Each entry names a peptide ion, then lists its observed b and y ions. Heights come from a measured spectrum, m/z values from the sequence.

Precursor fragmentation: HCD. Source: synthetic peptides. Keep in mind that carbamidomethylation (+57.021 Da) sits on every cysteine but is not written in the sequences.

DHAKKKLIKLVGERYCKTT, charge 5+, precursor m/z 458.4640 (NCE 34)
120.066 67 y1
221.113 22 y2
253.093 100 b2
290.664 9 b5²⁺
324.130 26 b3
354.711 10 b6²⁺
354.898 17 b9³⁺
371.850 3 y9³⁺
392.592 28 b10³⁺
411.253 10 b7²⁺
414.705 3 y6²⁺
425.615 4 b11³⁺
452.243 15 y11³⁺
467.795 20 b8²⁺
479.227 3 y7²⁺
489.938 2 y12³⁺
507.737 86 y8²⁺
509.239 10 y4
527.632 4 y13³⁺
531.843 24 b9²⁺
557.271 49 y9²⁺
570.331 6 y14³⁺
580.320 4 b5
588.385 9 b10²⁺
613.814 14 y10²⁺
647.368 4 b16³⁺
677.861 8 y11²⁺
690.066 3 b17³⁺
708.415 2 b6
734.403 2 y12²⁺
821.499 3 b7
934.583 5 b8
1014.467 4 y8
1113.536 1 y9

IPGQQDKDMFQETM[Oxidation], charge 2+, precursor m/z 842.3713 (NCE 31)
166.053 73 y1
211.144 11 b2
267.101 100 y2
268.166 2 b3
396.144 11 y3
396.224 7 b4
524.202 12 y4
524.283 7 b5
639.310 14 b6
644.803 8 b11²⁺
671.271 6 y5
709.324 13 b12²⁺
759.848 15 b13²⁺
767.405 7 b7
785.829 43 y13²⁺
882.432 11 b8
1013.472 14 b9
1045.433 4 y8
1160.541 23 b10
1288.599 23 b11
1417.642 17 b12
1473.599 8 y12
1518.689 4 b13

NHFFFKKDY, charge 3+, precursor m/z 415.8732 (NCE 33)
182.081 49 y1
252.109 99 b2
297.108 7 y2
350.687 5 y5²⁺
399.178 100 b3
424.221 8 y6²⁺
425.203 50 y3
475.256 5 b7²⁺
497.755 9 y7²⁺
546.246 23 b4
553.298 46 y4
566.285 7 y8²⁺
693.314 6 b5
700.366 15 y5
847.435 5 y6

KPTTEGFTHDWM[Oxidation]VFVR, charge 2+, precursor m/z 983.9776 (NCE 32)
175.119 98 y1
226.155 82 b2
327.203 20 b3
421.256 40 y3
428.250 18 b4
520.324 24 y4
557.293 38 b5
705.835 24 y11²⁺
761.383 47 b7
820.880 20 y13²⁺
847.388 20 b14²⁺
853.439 78 y6
862.430 55 b8
871.404 51 y14²⁺
919.930 100 y15²⁺
968.466 40 y7
999.489 16 b9
1105.525 44 y8
1114.516 64 b10
1206.572 45 y9
1300.596 16 b11
1410.662 55 y11
1539.705 31 y12
1741.800 24 y14

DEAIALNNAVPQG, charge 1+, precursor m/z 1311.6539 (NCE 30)
204.098 6 y2
245.077 17 b2
301.151 79 y3
316.114 77 b3
400.219 6 y4
429.198 54 b4
500.235 98 b5
613.319 32 b6
727.362 10 b7
841.405 22 b8
912.442 100 b9
1011.511 8 b10

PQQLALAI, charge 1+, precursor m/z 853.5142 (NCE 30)
226.119 49 b2
354.177 100 b3
467.261 44 b4
538.298 59 b5
651.382 27 b6
722.420 13 b7

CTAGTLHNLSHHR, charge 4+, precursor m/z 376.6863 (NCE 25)
156.593 18 y2²⁺
175.119 48 y1
225.122 11 y3²⁺
262.086 15 b2
268.638 5 y4²⁺
300.823 45 y7³⁺
312.178 45 y2
325.180 3 y5²⁺
382.202 35 y6²⁺
391.207 79 y10³⁺
414.887 85 y11³⁺
448.569 5 y12³⁺
449.237 27 y3
450.731 77 y7²⁺
507.273 60 y8²⁺
536.269 27 y4
557.797 26 y9²⁺
586.308 100 y10²⁺
621.826 24 y11²⁺
649.353 16 y5
763.396 23 y6

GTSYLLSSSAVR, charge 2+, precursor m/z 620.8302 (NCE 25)
159.076 5 b2
175.119 4 y1
246.108 2 b3
274.187 3 y2
345.224 4 y3
409.172 7 b4
416.748 1 y8²⁺
432.257 10 y4
498.280 2 y9²⁺
519.289 28 y5
522.256 13 b5
541.796 3 y10²⁺
606.321 100 y6
635.340 6 b6
719.405 99 y7
722.372 3 b7
832.489 47 y8
995.552 12 y9
1082.584 11 y10

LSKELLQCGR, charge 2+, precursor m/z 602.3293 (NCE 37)
175.119 8 y1
201.123 6 b2
232.140 6 y2
329.218 5 b3
392.171 16 y3
458.261 22 b4
502.271 17 y8²⁺
520.230 39 y4
545.787 11 y9²⁺
571.345 6 b5
633.314 66 y5
684.429 1 b6
746.398 88 y6
875.440 100 y7
1003.535 19 y8
1090.567 12 y9

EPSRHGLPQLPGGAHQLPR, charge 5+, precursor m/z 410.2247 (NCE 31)
175.119 12 y1
272.172 29 y2
311.507 26 y9³⁺
325.690 22 y5²⁺
332.662 2 b6²⁺
361.209 5 y6²⁺
385.256 21 y3
389.204 13 b7²⁺
389.720 13 y7²⁺
418.230 54 y8²⁺
437.730 26 b8²⁺
466.757 100 y9²⁺
470.236 1 b4
501.759 18 b9²⁺
513.314 40 y4
523.299 3 y10²⁺
650.373 26 y5
664.316 4 b6
721.410 5 y6
777.400 32 b7
778.432 19 y7
835.453 36 y8
959.530 2 y18²⁺
1002.512 1 b9

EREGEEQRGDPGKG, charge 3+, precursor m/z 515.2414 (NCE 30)
204.134 5 y2
261.156 3 y3
358.208 36 y4
407.712 2 y8²⁺
472.233 2 y9²⁺
593.758 100 b10²⁺
601.258 1 b5
642.284 2 b11²⁺
670.795 32 b12²⁺
730.300 3 b6

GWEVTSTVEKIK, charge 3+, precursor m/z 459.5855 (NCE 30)
147.113 18 y1
244.108 100 b2
260.197 11 y2
308.705 4 y5²⁺
359.229 4 y6²⁺
373.151 10 b3
388.292 16 y3
402.745 16 y7²⁺
453.269 39 y8²⁺
502.803 19 y9²⁺
517.334 35 y4
567.324 22 y10²⁺
616.403 31 y5
717.451 37 y6
804.483 50 y7
905.530 66 y8
1004.599 1 y9

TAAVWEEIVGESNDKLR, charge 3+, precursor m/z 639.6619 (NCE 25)
173.092 37 b2
175.119 2 y1
244.129 37 b3
343.198 12 b4
416.298 2 y3
459.736 3 y8²⁺
509.270 4 y9²⁺
529.277 3 b5
565.812 3 y10²⁺
630.333 11 y11²⁺
658.320 1 b6
694.854 25 y12²⁺
732.400 3 y6
787.894 100 y13²⁺
837.428 36 y14²⁺
861.442 2 y7
872.947 81 y15²⁺
908.465 6 y16²⁺
918.464 13 y8
1017.532 7 y9
1130.616 2 y10
1259.659 1 y11